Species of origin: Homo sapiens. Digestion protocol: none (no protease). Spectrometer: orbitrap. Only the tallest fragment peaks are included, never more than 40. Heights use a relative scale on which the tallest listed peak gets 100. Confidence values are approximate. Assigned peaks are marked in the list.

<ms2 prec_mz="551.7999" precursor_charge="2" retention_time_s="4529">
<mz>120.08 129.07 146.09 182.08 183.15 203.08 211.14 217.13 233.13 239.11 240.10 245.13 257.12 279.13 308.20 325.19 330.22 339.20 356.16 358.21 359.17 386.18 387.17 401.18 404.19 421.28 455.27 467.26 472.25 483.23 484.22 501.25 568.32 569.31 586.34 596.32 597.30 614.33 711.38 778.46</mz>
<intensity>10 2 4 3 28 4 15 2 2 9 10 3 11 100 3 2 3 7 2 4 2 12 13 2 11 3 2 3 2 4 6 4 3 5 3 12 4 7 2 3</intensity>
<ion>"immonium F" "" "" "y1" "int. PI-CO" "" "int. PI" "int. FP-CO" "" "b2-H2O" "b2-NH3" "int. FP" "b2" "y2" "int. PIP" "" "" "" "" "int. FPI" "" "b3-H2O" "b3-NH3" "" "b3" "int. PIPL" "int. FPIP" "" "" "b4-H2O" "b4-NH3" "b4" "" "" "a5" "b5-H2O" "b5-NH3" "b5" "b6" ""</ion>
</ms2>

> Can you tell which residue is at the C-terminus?
Y = tyrosine.

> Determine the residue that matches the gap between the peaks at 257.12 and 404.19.
The gap is 147.07, which matches phenylalanine (F), residue mass 147.07.

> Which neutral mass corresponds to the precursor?
Taking the proton mass 1.00728 off the m/z and then multiplying by 2 gives 1101.585 Da.

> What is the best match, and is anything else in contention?
1. QQFPIPLPY, probability 99%

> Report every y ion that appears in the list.
y1 and y2.